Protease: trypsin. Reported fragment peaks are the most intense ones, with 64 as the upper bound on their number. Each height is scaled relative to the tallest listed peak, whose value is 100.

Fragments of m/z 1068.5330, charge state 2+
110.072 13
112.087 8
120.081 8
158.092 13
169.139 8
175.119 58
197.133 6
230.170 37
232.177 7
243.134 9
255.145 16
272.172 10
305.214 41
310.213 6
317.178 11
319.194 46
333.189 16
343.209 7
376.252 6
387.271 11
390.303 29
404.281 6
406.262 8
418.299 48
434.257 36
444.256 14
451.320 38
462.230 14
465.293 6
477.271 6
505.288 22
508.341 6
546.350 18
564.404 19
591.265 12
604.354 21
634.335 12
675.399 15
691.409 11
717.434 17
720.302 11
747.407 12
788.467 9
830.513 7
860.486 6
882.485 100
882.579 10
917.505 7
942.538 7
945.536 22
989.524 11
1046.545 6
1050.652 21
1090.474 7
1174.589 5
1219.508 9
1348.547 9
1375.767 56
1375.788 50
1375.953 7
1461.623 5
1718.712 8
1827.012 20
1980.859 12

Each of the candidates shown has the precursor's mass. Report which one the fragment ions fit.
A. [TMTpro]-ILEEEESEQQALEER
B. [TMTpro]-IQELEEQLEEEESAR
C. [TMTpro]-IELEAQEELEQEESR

Answer B: [TMTpro]-IQELEEQLEEEESAR. The b and y ion matches total 2 for A, 7 for B and 2 for C.

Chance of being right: 99%
Identified fragments: imm(R-NH3) 112.087, y1-NH3 158.092, y1 175.119, intact tag 305.214, y3 333.189, a1 390.303, b1 418.299, y4 462.230, b2 546.350, y5 591.265, b3 675.399